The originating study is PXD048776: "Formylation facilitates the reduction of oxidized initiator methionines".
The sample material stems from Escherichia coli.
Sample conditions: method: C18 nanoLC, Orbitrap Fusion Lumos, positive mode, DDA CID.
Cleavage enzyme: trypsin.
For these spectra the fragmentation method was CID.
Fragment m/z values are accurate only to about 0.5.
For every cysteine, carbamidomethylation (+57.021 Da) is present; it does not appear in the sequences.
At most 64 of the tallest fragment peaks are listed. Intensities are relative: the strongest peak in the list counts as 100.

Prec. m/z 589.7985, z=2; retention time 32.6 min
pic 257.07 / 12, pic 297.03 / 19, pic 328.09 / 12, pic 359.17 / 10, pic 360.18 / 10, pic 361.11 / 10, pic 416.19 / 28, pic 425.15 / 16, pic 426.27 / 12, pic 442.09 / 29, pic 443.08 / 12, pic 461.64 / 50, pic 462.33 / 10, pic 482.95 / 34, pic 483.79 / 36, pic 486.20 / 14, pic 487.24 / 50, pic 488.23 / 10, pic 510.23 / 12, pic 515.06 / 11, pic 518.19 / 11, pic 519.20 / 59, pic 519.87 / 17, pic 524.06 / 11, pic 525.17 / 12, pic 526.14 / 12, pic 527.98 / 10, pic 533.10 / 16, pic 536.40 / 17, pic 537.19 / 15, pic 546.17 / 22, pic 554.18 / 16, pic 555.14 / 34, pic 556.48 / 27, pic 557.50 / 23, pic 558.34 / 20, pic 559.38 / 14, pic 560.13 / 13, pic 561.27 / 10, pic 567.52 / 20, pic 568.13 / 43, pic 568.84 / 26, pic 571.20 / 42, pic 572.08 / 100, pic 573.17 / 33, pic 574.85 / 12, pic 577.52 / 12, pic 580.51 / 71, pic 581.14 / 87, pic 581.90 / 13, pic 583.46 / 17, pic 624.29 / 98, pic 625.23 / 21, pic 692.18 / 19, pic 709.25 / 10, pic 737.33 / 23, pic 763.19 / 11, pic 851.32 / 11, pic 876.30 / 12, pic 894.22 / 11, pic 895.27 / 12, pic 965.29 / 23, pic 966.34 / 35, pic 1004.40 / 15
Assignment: (+26)-DDANIHAIQR
Confidence: tentative, 55%
What each peak is: [(416.19, "y3 +IQR"), (487.24, "y4 +A"), (624.29, "y5 +H"), (737.33, "y6 +I"), (851.32, "y7 +N"), (461.64, "y8²⁺ +A"), (519.20, "y9²⁺ +D"), (257.07, "b2 +(+26)-DD"), (328.09, "b3 +A"), (442.09, "b4 +N"), (555.14, "b5 +I"), (692.18, "b6 +H"), (763.19, "b7 +A"), (876.30, "b8 +I"), (1004.40, "b9 +Q"), (425.15, "b4-NH3"), (581.14, "precursor-H2O²⁺"), (488.23, "y4 iso1"), (625.23, "y5 iso1")]